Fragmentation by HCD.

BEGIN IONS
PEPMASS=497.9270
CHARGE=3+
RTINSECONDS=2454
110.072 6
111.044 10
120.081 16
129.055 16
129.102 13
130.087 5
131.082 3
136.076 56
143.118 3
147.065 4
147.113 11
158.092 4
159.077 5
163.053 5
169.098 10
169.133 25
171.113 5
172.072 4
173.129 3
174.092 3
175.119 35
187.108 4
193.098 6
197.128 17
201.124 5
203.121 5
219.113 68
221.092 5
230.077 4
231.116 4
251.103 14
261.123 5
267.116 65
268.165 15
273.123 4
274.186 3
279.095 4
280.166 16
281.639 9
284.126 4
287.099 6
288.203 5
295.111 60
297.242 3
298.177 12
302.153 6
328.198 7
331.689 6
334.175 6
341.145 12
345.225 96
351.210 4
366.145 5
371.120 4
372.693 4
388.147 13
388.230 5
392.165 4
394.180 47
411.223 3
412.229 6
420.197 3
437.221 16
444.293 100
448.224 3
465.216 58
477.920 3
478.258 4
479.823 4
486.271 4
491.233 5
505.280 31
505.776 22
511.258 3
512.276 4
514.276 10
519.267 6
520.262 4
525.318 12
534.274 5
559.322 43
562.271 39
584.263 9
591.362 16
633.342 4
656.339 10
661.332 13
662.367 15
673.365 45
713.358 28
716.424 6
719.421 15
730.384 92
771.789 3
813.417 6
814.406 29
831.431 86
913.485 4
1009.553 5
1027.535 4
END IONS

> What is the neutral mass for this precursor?
Computed: 1490.759 Da. Method: (m/z − 1.00728) × 3.

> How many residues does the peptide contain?
Residue count: 14.

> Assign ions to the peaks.
y1 +R at 175.119 | y2 +I at 288.203 | y3 +G at 345.225 | y4 +V at 444.293 | y5 +D at 559.322 | y5^2 at 280.166 | y6 +N at 673.365 | y7 +G at 730.384 | y8 +T at 831.431 | y10^2 +PV at 514.276 | b2 +YM at 295.111 | b3 +V at 394.180 | b4 +A at 465.216 | b5 +P at 562.271 | b6 +V at 661.332 | y1-NH3 at 158.092 | y3-NH3 at 328.198 | y6-NH3 at 656.339 | y7-NH3 at 713.358 | y8-H2O at 813.417 | y8-NH3 at 814.406 | y10-H2O at 1009.553 | y10-H2O^2 at 505.280 | a2 at 267.116 | a4 at 437.221 | a5 at 534.274 | a6 at 633.342 | int TG-CO at 131.082 | int VA-CO at 143.118 | int TG at 159.077 | int AP at 169.098 | int PV-CO at 169.133 | int VA at 171.113 | int GN at 172.072 | int VT-CO at 173.129 | int PV at 197.128 | int VT at 201.124 | int MV-CO at 203.121 | int ND at 230.077 | int MV at 231.116 | int VAP at 268.165 | int GND at 287.099 | int PVT at 298.177 | int MVA at 302.153 | int TGND at 388.147 | imm(Y) at 136.076

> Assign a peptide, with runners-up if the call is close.
YMVAPVTGNDVGIR
Reliability: confident

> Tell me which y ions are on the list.
y1, y2, y3, y4, y5, y6, y7, y8 and y10.

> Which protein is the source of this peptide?
Syntenin-1 (SDCBP, O00560), residues 91 to 104.

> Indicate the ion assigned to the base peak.
The peak at m/z 444.293 is the ion y4, which here means the last 4 residues (VGIR), charge 1+.